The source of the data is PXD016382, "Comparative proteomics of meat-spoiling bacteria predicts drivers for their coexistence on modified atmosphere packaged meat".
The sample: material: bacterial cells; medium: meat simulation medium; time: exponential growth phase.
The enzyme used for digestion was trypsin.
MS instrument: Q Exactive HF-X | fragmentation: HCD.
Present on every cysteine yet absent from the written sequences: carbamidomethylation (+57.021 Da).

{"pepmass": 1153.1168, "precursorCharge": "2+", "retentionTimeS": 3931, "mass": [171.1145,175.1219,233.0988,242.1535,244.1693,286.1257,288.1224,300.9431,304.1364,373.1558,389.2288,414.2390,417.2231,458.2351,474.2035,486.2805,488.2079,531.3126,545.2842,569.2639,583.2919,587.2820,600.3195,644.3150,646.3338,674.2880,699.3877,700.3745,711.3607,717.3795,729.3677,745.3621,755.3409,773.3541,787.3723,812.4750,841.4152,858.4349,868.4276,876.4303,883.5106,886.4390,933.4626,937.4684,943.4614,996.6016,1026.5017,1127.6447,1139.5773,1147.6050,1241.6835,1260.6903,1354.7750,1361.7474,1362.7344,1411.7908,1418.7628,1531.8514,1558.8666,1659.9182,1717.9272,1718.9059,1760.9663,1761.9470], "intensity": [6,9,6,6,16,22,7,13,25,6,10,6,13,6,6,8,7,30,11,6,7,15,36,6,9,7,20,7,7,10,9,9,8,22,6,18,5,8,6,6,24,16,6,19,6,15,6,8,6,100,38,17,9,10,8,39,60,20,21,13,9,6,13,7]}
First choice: MTALQTTFGINMLALVNNQPK
Certainty: 90%
Chemical formula: C101H169N27O30S2 | Precursor mass error: +9.6 ppm | Bond coverage: 17 of 20 | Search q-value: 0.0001 | From protein: DNA gyrase subunit A (gyrA, A0A2X0Q2P5) | Protein positions: 323-343 | Organism: Brochothrix thermosphacta | Neutral mass: 2304.219 Da | Order not shown by the fragments: M1-T2, N18-Q19, P20-K21
Peak assignments: 171.1145 = GI internal, 233.0988 = b2, 242.1535 = LQ internal, 244.1693 = y2, 286.1257 = b3-18, 304.1364 = b3, 389.2288 = a4, 414.2390 = TALQ internal, 417.2231 = b4, 486.2805 = y4, 545.2842 = b5, 583.2919 = y5-17, 600.3195 = y5, 646.3338 = b6, 699.3877 = y6, 729.3677 = b7-18, 812.4750 = y7, 883.5106 = y8, 933.4626 = b9-18, 996.6016 = y9, 1127.6447 = y10, 1241.6835 = y11, 1354.7750 = y12, 1411.7908 = y13, 1558.8666 = y14, 1659.9182 = y15, 1760.9663 = y16